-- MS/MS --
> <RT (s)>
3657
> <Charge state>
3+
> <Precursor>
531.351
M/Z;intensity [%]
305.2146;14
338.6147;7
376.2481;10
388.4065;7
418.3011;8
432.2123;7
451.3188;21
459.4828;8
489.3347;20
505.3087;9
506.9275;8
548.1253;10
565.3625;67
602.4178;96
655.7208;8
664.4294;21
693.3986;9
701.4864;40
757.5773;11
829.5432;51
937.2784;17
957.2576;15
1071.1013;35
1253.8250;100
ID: [TMTpro]-ALLVQVVNK[TMTpro]
Conf.: secure, 99%
Intensity explained: 57%
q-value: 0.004
From protein: CCAAT/enhancer-binding protein zeta (CEBPZ, Q03701)
Organism: Homo sapiens
Assigned peaks: 602.4178 = b3; 565.3625 = y2; 829.5432 = b5; 701.4864 = b4; 664.4294 = y3; 451.3188 = y1; 489.3347 = b2; 305.2146 = tag ion; 376.2481 = b1

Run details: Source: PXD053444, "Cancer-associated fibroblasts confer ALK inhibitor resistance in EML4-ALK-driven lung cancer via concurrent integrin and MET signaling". Sample from Homo sapiens. Sample details: run type: fraction series; extract: whole proteome (no phospho-enrichment); tmt channels: vehicle (DMSO) or ALK inhibitor (AL1), monoculture or coculture with fibroblasts, 4 replicates each; fraction: 06. The proteins underwent trypsin digestion. Instrument of acquisition: Q Exactive.